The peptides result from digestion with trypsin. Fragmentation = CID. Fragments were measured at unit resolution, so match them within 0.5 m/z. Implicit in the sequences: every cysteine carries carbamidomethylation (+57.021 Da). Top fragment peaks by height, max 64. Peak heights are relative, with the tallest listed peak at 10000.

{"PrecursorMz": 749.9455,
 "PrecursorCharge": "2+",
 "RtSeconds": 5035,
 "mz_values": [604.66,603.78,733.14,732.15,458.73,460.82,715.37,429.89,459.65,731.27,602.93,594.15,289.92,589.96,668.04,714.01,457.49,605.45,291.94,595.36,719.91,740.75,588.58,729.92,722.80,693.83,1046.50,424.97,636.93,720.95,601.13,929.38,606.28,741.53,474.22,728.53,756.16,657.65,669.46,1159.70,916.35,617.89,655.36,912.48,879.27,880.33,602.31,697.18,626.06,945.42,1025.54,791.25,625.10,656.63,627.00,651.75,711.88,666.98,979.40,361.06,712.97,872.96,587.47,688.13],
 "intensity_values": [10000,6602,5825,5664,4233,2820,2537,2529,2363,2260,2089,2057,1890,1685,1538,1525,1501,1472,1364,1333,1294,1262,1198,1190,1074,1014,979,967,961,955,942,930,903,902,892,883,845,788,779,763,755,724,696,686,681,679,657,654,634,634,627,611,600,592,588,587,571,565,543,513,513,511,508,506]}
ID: LLLITDVSGILADR
Confidence: weak
Other contenders: LLLLTDVSGILADR [weak]
I/L variants: identical fragment masses.
Fragment assignments for the first candidate: {"289.92": "y2", "361.06": "y3", "474.22": "y4", "587.47": "y5", "636.93": "y12++", "669.46": "b6", "731.27": "y7", "740.75": "prec-H2O++", "912.48": "b9", "945.42": "y9", "1025.54": "b10", "1046.50": "y10", "1159.70": "y11"}